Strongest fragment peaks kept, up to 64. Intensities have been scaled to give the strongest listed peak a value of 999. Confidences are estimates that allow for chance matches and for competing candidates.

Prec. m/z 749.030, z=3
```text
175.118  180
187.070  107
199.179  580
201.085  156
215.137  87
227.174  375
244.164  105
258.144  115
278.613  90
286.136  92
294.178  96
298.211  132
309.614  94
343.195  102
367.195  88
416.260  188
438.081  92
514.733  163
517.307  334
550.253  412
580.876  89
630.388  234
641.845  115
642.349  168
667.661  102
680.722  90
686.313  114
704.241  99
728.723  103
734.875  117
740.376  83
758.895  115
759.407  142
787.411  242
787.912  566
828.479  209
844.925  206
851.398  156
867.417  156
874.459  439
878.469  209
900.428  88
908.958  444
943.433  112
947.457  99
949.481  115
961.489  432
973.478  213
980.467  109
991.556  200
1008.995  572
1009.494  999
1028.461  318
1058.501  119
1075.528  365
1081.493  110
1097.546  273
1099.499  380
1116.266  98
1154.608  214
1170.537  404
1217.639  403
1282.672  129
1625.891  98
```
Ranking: {"(cam)-VETLHDFEAANSDELTLQR": "outside chance, 30%", "VE(cam)TLHDFEAANSDELTLQR": "outside chance, 25%", "VETLH(cam)DFEAANSDELTLQR": "outside chance, 5%"}
Ions assigned (top candidate): 175.12 (y(1)), 258.14 (a(2)), 286.14 (b(2)), 343.20 (internal TLQ), 416.26 (y(3)), 514.73 (b(8)(2+)), 517.31 (y(4)), 550.25 (b(9)(2+)), 630.39 (y(5)), 686.31 (b(12)(2+)), 874.46 (y(7)), 961.49 (y(8)), 980.47 (y(17)(2+)), 1028.46 (b(8)), 1058.50 (y(9)-NH3), 1075.53 (y(9)), 1081.49 (b(9)-H2O), 1099.50 (b(9)), 1170.54 (b(10))

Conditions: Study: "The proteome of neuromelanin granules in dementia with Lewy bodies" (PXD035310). The sample originates from Homo sapiens. Protein digestion was performed with trypsin. MS/MS on Orbitrap Fusion Lumos, fragmentation by HCD.